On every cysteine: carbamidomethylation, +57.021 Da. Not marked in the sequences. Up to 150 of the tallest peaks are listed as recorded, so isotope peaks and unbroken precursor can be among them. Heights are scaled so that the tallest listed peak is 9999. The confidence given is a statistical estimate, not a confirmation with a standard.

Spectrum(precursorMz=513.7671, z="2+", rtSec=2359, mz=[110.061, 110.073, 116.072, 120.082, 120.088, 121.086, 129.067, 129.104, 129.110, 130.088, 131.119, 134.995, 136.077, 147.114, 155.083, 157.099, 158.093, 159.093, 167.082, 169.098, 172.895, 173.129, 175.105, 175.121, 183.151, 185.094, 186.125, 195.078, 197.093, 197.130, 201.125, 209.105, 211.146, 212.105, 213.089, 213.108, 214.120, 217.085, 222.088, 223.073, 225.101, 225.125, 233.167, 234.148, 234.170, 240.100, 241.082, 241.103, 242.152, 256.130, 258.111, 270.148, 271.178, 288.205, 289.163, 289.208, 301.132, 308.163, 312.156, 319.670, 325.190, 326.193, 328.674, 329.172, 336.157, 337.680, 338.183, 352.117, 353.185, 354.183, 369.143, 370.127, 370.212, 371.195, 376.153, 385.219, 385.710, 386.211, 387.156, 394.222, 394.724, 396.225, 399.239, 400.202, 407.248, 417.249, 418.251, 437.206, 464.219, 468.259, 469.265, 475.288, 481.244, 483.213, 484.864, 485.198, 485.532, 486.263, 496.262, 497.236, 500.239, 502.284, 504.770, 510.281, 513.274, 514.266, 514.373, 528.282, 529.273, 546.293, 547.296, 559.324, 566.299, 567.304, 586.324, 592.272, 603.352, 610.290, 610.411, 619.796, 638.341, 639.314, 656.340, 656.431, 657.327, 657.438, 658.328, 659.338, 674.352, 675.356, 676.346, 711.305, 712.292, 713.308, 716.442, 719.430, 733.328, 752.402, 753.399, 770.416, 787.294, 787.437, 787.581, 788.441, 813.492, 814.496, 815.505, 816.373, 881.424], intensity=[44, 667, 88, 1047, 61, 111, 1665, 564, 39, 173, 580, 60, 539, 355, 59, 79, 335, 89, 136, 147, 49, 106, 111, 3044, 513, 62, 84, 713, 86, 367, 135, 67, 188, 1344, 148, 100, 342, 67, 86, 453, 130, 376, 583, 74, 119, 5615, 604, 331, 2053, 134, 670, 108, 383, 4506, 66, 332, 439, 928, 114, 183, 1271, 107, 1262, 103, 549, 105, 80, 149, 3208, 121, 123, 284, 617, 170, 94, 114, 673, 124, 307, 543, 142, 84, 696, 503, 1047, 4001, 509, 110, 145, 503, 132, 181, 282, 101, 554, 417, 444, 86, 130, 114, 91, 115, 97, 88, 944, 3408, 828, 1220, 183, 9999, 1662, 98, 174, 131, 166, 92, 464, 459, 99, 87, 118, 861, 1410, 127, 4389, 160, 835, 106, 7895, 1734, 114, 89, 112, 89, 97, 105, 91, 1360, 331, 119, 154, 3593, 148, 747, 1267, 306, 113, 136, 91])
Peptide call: (-17.03)-QQLQEELR, probability 99%
Modified residues: cyclisation to pyroglutamate on the N-terminus | Elemental formula: C43H71N13O16 | Monoisotopic mass: 1025.5142 Da | Error: +5.3 ppm | Matched intensity: 69% | Bonds covered: 6 of 7 | Neutral mass: 1025.520 Da
Peak assignments: 158.093 = y1-NH3, 175.121 = y1, 212.105 = a2, 213.108 = a2 13C, 222.088 = b2-H2O, 223.073 = b2-NH3, 240.100 = b2, 241.103 = b2 13C, 242.152 = QL internal, 258.111 = QE internal, 271.178 = y2-NH3, 288.205 = y2, 289.208 = y2 13C, 325.190 = a3, 326.193 = a3 13C, 328.674 = y5-H2O++, 329.172 = y5-H2O++ 13C, 336.157 = b3-NH3, 337.680 = y5++, 338.183 = y5++ 13C, 353.185 = b3, 369.143 = QEE-H2O internal, 370.212 = QLQ internal, 371.195 = LQE internal, 385.219 = y6-H2O++, 385.710 = y6-NH3++, 386.211 = y6-NH3++ 13C, 387.156 = QEE internal, 394.222 = y6++, 394.724 = y6++ 13C, 399.239 = y3-H2O, 417.249 = y3, 418.251 = y3 13C, 464.219 = b4-NH3, 481.244 = b4, 500.239 = LQEE internal, 528.282 = y4-H2O, 546.293 = y4, 547.296 = y4 13C, 592.272 = b5-H2O, 610.290 = b5, 656.340 = y5-H2O, 657.327 = y5-NH3, 658.328 = y5-NH3 13C, 659.338 = y5-NH3 13C2, 674.352 = y5, 675.356 = y5 13C, 770.416 = y6-NH3, 787.437 = y6, 788.441 = y6 13C

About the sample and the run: The sample under study is from Homo sapiens. Proteolysis was carried out with trypsin. The method of fragmentation was HCD.